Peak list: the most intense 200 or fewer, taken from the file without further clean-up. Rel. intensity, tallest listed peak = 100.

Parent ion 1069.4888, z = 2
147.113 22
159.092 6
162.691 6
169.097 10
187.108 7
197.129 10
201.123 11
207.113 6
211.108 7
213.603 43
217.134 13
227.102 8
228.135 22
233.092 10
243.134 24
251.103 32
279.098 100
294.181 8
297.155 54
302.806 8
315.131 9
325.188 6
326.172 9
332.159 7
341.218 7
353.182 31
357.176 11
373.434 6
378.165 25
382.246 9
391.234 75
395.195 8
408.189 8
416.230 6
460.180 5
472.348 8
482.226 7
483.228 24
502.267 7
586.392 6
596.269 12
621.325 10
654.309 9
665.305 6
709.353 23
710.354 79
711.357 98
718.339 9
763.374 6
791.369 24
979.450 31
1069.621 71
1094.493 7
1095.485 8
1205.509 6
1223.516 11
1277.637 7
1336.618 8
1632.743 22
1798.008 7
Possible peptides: {"YDVQPAQLEDGWDTEPFK": "99%"}
Mods: none
Formula: C97H136N22O33
Calculated monoisotopic mass: 2136.9640 Da
Precursor error: -0.5 ppm
Cleavages seen: 9 of 17
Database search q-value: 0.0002
Protein: Cys-Gly metallodipeptidase DUG1 (DUG1, P43616)
Residues: 103-120
Termini: one end was not made by the enzyme
What each peak is: 279.098: b2, 391.234: y3, 297.155: internal QPA, 251.103: a2, 979.450: y8, 378.165: b3, 1632.743: y14, 147.113: y1, 1223.516: y10, 621.325: y5, 718.339: y6-H2O, 654.309: internal PAQLED, 294.181: y2, 502.267: y4-H2O, 159.092: immonium W, 1205.509: y10-H2O, 325.188: internal VQP, 460.180: internal GWDT

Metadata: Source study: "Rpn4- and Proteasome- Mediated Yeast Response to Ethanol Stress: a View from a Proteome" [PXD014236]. Taxon: Saccharomyces cerevisiae. Baker's yeast strains (wild type, RPN4 deletion, and reduced-proteasome PRE1 promoter mutant) were exposed briefly to ethanol. The proteomes were compared to see how the ubiquitin-proteasome system and Rpn4 shape the ethanol stress response. The sample: medium: YPD. Protease for the digest: trypsin. Tandem mass spectra were obtained on Q Exactive HF.